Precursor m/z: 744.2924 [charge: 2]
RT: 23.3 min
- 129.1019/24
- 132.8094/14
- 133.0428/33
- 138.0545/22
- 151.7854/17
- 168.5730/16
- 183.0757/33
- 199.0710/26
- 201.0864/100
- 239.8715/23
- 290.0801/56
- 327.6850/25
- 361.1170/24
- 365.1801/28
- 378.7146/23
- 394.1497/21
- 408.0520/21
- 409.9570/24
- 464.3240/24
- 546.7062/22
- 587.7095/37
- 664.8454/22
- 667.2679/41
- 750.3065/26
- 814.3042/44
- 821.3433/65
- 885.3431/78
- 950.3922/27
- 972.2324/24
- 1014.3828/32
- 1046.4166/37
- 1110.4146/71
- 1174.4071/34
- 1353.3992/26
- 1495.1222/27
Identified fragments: C(cam) immonium (133.0428); b2-H2O (183.0757); b2 (201.0864); int C[Carbamidomethyl]EA (361.1170); y9^2 (587.7095); y5 (667.2679); y6-CH4SO (750.3065); y6 (814.3042); y7-CH4SO (821.3433); y7 (885.3431); y8 (1014.3828); y9-CH4SO (1110.4146); y9 (1174.4071)
Putative peptide: EAIC[Carbamidomethyl]EAM[Oxidation]SEEM[Oxidation]R (prob. 0.99)
PTMs: carbamidomethylation on C4, oxidation on M7 and oxidation on M11
Chemical formula: C56H94N16O25S3
Monoisotopic mass: 1486.5738 Da
Explained intensity: 53%
Backbone bonds with an ion: 6 of 11
Protein: Transketolase, central region (Fjoh_1475, A5FJW2)
Residues: 8-19
Protein's organism: Flavobacterium johnsoniae
Neutral mass: 1486.570 Da
Order not fixed by the main ion series: E1-A2, S8-R12

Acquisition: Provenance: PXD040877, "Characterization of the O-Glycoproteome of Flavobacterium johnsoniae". Taxon: Flavobacterium johnsoniae UW101. Sample details: strain: UW101; extract: SDS-PAGE gel bands, trypsin digest. Proteolytic enzyme: trypsin. Acquired on Orbitrap Fusion Lumos.